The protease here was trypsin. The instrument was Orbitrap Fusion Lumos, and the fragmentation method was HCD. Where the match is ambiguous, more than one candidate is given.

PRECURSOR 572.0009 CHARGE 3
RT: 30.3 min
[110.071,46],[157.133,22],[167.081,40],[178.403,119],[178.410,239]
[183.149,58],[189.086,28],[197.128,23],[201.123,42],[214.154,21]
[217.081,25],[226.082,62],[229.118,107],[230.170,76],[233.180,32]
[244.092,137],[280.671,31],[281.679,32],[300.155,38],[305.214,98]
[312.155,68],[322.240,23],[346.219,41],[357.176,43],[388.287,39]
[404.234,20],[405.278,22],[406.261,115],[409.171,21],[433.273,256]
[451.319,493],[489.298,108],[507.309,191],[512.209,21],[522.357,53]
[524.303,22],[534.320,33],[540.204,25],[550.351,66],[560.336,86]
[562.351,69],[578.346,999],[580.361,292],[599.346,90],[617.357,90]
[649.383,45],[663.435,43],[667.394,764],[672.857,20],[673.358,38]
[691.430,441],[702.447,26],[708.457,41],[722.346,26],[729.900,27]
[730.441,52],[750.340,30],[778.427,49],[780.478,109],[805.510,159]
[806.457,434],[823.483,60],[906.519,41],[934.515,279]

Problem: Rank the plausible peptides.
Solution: [+304.2071]-TTALDQLSEK[+304.2071] (confident)

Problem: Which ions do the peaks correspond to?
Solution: 189.09 -> SE-CO internal, 201.12 -> LS internal, 217.08 -> SE internal, 229.12 -> LD internal, 244.09 -> DQ internal, 281.68 -> y2-H2O(2+), 300.16 -> ALD internal, 305.21 -> cleaved tag, 357.18 -> LDQ internal, 406.26 -> b1, 451.32 -> y1, 489.30 -> b2-H2O, 507.31 -> b2, 550.35 -> a3, 560.34 -> b3-H2O, 562.35 -> y2-H2O, 578.35 -> b3, 580.36 -> y2, 649.38 -> y3-H2O, 663.44 -> a4, 667.39 -> y3, 691.43 -> b4, 780.48 -> y4, 806.46 -> b5, 906.52 -> a6, 934.52 -> b6

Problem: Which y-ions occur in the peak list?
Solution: y1, y2, y3 and y4.

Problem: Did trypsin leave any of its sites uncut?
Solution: Zero.

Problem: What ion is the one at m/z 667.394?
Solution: You are looking at y3 at m/z 667.394, which corresponds to the last 3 residues (SEK), charge 1+.